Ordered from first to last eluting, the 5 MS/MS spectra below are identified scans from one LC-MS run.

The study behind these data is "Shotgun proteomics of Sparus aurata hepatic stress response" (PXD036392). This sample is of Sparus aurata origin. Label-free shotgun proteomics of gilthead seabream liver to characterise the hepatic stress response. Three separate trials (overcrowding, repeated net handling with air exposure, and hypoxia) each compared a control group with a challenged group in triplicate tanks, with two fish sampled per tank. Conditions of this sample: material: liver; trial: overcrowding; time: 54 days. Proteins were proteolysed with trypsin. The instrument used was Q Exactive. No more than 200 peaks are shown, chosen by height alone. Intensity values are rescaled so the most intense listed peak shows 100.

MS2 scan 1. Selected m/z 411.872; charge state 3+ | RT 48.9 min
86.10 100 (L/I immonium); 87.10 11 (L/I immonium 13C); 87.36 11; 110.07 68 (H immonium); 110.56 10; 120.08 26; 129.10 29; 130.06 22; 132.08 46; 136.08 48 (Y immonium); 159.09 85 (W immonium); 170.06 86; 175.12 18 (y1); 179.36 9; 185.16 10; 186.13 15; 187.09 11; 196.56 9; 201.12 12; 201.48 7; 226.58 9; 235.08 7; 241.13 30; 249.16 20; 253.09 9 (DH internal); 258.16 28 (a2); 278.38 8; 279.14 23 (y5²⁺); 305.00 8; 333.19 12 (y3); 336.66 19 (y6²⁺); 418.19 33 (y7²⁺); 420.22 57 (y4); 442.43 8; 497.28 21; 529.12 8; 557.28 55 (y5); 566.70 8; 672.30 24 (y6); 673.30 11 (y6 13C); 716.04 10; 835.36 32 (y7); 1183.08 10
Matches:
#1 WVLYDHSTGR 0.99
Source protein: Mammalian ependymin-related protein 1 (EPDR1, A0A671X211); Location: 41-50; Organism: Sparus aurata

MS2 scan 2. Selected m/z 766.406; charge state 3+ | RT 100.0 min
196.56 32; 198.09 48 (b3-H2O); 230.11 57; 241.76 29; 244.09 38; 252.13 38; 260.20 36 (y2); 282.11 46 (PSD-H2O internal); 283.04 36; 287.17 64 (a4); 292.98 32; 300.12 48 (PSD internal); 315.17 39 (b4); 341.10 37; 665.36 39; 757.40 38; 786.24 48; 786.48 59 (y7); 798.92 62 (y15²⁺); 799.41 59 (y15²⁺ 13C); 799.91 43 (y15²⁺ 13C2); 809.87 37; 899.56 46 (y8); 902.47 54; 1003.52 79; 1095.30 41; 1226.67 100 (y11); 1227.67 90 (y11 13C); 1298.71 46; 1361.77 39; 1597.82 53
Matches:
#1 GTGVVTSVPSDAPDDIAALRDIK 0.90
Source protein: Leucine--tRNA ligase, cytoplasmic (LARS1, A0A671UWT6); Location: 395-417; Organism: Sparus aurata

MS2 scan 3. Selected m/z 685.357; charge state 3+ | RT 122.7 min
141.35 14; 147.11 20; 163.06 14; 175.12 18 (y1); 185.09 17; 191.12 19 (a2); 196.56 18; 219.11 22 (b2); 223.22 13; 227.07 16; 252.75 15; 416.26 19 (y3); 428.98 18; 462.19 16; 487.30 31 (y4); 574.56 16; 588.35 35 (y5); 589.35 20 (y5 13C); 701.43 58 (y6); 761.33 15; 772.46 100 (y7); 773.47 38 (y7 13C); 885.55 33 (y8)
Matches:
#1 FAESEVGAYNTIALTALQR 0.90
Source protein: Microsomal triglyceride transfer protein (MTTP, A0A671WSL7); Location: 529-547; Organism: Sparus aurata

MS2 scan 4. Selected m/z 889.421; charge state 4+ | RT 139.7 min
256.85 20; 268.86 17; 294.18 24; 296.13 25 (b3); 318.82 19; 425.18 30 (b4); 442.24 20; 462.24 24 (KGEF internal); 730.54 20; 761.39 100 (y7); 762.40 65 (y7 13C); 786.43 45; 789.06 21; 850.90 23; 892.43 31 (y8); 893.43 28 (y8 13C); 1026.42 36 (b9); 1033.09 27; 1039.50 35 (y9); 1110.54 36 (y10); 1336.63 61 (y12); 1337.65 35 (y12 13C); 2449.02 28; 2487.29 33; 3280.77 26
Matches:
#1 SAHEFNPENFLDEKGEFVKPEAFMPFSTGPR 0.90
Source protein: Cytochrome P450, family 2, subfamily X, polypeptide 9 (LOC115586055, A0A671VMC7); Location: 456-486; Organism: Sparus aurata

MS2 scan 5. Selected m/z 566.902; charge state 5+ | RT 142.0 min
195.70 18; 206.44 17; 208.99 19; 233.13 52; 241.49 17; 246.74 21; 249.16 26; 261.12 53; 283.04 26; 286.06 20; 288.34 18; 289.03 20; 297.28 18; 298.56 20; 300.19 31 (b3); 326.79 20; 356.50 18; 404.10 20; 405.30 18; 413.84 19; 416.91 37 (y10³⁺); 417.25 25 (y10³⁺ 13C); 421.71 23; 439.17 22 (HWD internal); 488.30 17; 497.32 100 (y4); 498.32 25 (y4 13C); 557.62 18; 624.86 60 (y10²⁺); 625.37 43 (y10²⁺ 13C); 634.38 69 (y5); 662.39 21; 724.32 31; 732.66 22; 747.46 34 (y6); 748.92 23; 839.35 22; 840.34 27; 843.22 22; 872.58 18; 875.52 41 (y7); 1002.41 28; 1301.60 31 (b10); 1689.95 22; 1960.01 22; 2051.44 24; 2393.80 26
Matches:
#1 SVIYDWVHWDPALPYIQIHPRPK 0.90
Source protein: 1,4-alpha-glucan branching enzyme (GBE1, A0A671V463); Location: 155-177; Organism: Sparus aurata